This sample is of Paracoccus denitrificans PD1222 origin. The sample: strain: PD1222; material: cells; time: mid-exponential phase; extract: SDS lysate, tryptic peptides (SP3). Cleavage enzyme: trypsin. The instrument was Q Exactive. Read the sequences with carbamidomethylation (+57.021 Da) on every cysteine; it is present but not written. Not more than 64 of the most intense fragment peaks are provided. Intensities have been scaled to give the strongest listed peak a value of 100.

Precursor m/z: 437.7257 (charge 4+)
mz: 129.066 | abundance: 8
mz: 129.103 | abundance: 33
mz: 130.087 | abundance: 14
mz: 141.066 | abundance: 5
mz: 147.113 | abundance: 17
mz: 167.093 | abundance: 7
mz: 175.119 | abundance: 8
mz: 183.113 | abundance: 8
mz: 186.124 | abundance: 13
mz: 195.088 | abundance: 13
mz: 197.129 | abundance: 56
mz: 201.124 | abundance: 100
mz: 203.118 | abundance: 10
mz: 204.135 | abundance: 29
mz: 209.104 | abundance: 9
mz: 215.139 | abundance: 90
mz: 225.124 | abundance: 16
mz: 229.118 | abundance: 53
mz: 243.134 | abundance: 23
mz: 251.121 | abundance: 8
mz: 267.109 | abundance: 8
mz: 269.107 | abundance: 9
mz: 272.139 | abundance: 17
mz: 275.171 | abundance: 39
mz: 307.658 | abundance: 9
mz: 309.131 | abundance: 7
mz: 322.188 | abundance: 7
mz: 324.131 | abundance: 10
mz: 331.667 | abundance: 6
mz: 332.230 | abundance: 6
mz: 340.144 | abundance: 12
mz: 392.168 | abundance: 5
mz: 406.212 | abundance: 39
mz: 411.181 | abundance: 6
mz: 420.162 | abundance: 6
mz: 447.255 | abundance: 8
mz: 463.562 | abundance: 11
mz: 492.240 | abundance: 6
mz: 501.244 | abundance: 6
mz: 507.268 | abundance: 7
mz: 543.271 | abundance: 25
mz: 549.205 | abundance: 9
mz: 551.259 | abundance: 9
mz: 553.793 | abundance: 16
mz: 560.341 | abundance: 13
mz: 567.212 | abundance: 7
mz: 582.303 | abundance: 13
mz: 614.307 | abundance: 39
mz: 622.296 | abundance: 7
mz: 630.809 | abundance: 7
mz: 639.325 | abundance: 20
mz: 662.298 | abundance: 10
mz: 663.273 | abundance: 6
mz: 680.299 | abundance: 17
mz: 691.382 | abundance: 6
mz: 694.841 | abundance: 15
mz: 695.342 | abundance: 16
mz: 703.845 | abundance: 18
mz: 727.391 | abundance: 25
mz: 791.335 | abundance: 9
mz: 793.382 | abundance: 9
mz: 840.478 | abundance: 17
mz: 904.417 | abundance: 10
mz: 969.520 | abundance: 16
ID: VELENGHEIIAHMAGK
Certainty: 99%
Could also be: nothing close
Chemical formula: C75H122N22O24S
Monoisotopic mass: 1746.8723 Da
Precursor error: +0.8 ppm
Bonds covered: 14 of 15
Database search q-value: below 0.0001
Neutral mass: 1746.874 Da
Peak identities: 201.124 a2, 229.118 b2, 614.307 y6, 406.212 y4, 275.171 y3, 129.103 y1-H2O, 204.135 y2, 727.391 y7, 543.271 y5, 243.134 y7³⁺, 639.325 y12²⁺, 703.845 y13²⁺, 147.113 y1, 840.478 y8, 272.139 y5²⁺, 695.342 y13-H2O²⁺ iso1, 553.793 y10²⁺, 969.520 y9, 694.841 y13-H2O²⁺, 130.087 y1-NH3, 582.303 y11²⁺, 195.088 internal GH, 186.124 y2-H2O, 340.144 internal AHM, 324.131 internal GHE, 209.104 internal AH, 269.107 internal HM, 307.658 y6²⁺, 129.066 internal AG, 267.109 internal HE, 309.131 internal NGH, 630.809 y12-NH3²⁺, 322.188 internal IAH, 167.093 internal GH-CO, 411.181 internal AHMA